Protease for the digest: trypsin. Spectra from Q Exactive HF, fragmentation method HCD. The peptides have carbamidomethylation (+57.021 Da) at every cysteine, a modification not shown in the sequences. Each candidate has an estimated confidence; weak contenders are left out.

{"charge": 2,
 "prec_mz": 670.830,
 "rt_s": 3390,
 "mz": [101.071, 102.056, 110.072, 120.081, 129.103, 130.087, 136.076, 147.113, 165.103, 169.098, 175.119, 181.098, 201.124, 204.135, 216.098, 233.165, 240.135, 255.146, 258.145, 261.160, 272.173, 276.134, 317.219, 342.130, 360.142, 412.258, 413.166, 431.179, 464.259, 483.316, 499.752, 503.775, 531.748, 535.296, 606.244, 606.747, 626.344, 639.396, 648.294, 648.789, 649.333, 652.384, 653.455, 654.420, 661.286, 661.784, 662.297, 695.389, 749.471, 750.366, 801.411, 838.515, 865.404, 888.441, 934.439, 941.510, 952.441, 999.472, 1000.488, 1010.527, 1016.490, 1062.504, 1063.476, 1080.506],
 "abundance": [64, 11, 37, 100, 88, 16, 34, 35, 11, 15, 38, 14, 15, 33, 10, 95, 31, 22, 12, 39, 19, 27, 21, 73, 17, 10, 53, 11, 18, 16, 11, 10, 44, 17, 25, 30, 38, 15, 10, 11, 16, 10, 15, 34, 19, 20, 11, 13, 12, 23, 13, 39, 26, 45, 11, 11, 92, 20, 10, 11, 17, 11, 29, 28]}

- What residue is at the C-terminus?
  Residue: lysine (K).

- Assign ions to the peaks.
  - y1, 147.113
- y2, 204.135
- y3, 317.219
- y4, 464.259
- y5, 535.296
- y6, 649.333
- y8, 865.404
- y9, 952.441
- y10, 1080.506
- b2, 261.160
- y1-H2O, 129.103
- y1-NH3, 130.087
- y8-CH4SO, 801.411
- y9-CH4SO, 888.441
- y9-H2O, 934.439
- y10-H2O, 1062.504
- y10-NH3, 1063.476
- y10-H2O++, 531.748
- a2, 233.165
- immonium Q, 101.071
- immonium F, 120.081

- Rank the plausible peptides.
  LFQSDTNAM(ox)LGK (secure)

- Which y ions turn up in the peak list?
  y1, y2, y3, y4, y5, y6, y8, y9 and y10.

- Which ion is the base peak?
  The m/z 120.081 peak is immonium F, meaning the immonium ion of phenylalanine.